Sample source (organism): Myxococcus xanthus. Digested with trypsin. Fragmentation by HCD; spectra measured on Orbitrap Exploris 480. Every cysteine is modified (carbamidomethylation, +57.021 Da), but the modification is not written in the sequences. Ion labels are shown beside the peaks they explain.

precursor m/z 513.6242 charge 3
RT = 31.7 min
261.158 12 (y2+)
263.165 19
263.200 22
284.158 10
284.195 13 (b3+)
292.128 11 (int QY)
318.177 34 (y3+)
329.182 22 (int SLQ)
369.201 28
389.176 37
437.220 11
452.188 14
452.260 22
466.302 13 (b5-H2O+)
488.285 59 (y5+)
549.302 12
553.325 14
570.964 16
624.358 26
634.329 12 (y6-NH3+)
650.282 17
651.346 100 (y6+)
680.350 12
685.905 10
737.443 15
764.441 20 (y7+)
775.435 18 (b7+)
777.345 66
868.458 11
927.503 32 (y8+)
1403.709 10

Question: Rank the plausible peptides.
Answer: AVISLQYIYGIGNK
Posterior probability: 0.99
Probable second peptide in the scan: EDVDVHDGLEHALAALGHR, 4+, precursor 514.26. Ions: y3+ 369.201, y5+ 553.325, y6+ 624.358, y7+ 737.443